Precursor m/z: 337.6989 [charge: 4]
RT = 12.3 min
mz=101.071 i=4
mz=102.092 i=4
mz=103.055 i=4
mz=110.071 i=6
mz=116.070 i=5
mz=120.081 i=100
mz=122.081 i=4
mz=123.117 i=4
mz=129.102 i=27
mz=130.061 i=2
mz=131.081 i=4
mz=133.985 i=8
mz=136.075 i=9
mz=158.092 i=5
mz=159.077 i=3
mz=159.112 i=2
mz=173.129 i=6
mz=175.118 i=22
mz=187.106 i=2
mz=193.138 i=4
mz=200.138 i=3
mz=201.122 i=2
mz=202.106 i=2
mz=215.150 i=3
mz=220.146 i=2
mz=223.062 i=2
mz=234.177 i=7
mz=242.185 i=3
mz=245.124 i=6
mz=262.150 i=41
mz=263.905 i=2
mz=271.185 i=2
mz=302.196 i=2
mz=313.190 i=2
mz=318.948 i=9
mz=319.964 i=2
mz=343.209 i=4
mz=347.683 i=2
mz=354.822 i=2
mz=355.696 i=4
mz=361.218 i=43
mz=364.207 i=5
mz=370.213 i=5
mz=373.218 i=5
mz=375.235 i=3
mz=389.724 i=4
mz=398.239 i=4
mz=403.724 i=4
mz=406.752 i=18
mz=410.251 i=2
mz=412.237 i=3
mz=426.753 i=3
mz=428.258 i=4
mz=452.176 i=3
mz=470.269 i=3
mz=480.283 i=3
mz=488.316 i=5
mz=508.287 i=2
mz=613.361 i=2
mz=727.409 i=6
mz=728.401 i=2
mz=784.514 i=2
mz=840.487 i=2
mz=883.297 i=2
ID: KLKDQNIFVSR 0.99
Modified residues: none
Molecular formula: C60H102N18O17
Precursor error: -0.4 ppm
Share of listed intensity explained: 55%
Bonds covered: 7 of 10
Protein: RNA-binding protein 28 (RBM28, Q9NW13)
Residues the ladder does not order: K1-L2, K3-Q5
Fragment matches: 101.071 (Imm-Q) | 120.081 (Imm-F) | 158.092 (y1-NH3) | 159.112 (internal VS-CO) | 175.118 (y1) | 187.106 (internal VS) | 242.185 (b2) | 245.124 (y2-NH3) | 262.150 (y2) | 343.209 (y3-H2O) | 355.696 (b6-NH3++) | 361.218 (y3) | 364.207 (b6++) | 412.237 (b7-NH3++) | 508.287 (y4) | 613.361 (b5) | 727.409 (b6) | 840.487 (b7)

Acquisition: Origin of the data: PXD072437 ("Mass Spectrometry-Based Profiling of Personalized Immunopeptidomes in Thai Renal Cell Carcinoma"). The sample was prepared from Homo sapiens. The workflow contained no protease digestion step. Note that the instrument was Q Exactive HF.